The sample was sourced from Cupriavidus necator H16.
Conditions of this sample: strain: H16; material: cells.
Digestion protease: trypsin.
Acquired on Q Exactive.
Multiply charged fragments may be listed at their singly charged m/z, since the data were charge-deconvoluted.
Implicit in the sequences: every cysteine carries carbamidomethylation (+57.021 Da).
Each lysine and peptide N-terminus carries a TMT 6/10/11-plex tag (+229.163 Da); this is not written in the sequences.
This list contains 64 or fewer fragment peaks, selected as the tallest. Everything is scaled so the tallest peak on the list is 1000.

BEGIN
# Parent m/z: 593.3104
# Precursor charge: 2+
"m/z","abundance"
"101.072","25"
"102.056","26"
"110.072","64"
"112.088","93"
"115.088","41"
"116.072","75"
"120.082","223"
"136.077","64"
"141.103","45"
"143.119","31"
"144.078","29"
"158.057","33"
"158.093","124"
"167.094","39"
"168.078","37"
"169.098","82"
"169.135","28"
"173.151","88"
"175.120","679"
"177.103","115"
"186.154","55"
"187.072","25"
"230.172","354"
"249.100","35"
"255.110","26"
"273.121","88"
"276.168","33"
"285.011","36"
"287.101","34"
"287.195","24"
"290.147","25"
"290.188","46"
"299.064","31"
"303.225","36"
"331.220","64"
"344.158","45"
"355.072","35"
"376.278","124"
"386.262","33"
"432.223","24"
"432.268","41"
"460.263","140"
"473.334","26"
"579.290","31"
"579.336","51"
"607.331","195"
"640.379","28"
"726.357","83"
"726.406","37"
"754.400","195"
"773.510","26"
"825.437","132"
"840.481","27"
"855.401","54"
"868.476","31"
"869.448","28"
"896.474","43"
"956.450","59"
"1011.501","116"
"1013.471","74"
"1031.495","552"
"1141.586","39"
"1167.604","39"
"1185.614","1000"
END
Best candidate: TEFFAADR - very high, 99%
Modifications: only the fixed ones | Formula: C51[13C]4H81N12[15N]O16 | Theoretical neutral mass: 1184.6029 Da | Intensity explained: 64% | Bonds covered: 7 of 7 | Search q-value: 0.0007 | Source protein: Response regulator (H16_A3117, Q0K729) | Organism: Cupriavidus necator | Observed mass: 1184.606 Da | Stretches of unproven order: none
Fragment annotation: 102.056 [imm. E] | 112.088 [imm. R-NH3] | 120.082 [imm. F] | 158.093 [y_1-NH3] | 175.120 [y_1] | 230.172 [cleaved tag] | 273.121 [y_2-NH3] | 290.147 [y_2] | 303.225 [a_1] | 331.220 [b_1] | 344.158 [y_3-NH3] | 432.223 [y_4] | 432.268 [a_2] | 460.263 [b_2] | 579.290 [y_5] | 579.336 [a_3] | 607.331 [b_3] | 726.357 [y_6] | 726.406 [a_4] | 754.400 [b_4] | 825.437 [b_5] | 855.401 [y_7] | 868.476 [a_6] | 896.474 [b_6] | 1011.501 [b_7] | 1185.614 [prec]